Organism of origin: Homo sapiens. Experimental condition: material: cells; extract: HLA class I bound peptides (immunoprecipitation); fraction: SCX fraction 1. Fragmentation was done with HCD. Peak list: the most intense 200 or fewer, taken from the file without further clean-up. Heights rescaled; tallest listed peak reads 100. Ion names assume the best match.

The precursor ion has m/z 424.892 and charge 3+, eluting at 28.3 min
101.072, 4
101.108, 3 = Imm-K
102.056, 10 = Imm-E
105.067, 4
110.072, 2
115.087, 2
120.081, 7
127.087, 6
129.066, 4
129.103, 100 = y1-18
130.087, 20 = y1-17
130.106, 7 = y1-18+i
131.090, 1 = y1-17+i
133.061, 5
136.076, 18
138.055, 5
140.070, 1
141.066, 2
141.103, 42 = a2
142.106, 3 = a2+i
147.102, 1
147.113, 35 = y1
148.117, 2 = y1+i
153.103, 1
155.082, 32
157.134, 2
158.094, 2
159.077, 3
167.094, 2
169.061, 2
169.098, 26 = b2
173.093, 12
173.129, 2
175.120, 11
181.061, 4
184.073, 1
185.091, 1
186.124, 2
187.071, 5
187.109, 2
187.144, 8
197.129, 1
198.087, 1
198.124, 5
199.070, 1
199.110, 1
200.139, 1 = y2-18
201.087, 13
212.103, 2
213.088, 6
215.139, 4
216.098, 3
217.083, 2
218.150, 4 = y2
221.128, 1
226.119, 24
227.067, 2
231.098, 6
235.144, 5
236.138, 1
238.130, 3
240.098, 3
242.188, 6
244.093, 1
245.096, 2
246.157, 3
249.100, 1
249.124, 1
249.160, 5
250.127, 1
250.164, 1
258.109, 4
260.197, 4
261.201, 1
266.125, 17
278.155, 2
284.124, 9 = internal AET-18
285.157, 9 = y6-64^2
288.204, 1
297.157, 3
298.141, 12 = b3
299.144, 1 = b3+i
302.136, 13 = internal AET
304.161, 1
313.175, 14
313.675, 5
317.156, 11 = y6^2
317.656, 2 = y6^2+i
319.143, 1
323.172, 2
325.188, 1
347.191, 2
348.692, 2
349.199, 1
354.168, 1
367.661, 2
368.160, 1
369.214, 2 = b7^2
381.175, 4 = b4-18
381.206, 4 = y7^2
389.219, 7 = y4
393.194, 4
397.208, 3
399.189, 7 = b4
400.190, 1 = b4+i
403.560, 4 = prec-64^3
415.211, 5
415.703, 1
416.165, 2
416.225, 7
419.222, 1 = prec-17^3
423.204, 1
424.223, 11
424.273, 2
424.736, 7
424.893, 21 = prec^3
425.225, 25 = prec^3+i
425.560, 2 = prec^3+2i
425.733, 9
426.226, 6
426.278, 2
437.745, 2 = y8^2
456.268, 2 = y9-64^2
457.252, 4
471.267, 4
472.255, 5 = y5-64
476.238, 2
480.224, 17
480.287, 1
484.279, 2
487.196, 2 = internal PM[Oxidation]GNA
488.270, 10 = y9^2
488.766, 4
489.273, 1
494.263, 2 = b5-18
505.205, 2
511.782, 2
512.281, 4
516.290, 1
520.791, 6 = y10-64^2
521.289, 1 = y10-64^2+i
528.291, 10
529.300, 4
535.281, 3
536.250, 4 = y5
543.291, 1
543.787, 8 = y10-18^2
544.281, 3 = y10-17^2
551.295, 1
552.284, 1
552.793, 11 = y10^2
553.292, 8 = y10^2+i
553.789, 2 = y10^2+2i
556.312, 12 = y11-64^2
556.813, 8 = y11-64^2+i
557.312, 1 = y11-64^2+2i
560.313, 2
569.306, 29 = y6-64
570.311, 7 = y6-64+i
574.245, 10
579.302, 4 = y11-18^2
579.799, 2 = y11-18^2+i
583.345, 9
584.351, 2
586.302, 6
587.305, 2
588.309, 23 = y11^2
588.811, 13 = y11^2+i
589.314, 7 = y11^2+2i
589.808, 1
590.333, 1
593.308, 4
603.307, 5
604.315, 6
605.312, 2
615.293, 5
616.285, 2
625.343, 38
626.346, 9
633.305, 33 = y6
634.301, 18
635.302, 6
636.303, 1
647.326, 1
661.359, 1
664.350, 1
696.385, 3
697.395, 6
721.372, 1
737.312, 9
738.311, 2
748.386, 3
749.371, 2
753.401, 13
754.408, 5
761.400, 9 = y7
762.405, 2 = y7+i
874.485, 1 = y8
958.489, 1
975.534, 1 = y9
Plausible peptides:
  PAETLKPM[Oxidation]GNAK [very high]
Formula: C54H93N15O18S
Calculated monoisotopic mass: 1271.6544 Da
Intensity explained: 49%
Source protein: Myosin light chain kinase, smooth muscle (MYLK, Q15746)
Species: Homo sapiens
Neutral mass: 1271.654 Da
Order not shown by the fragments: G9-N10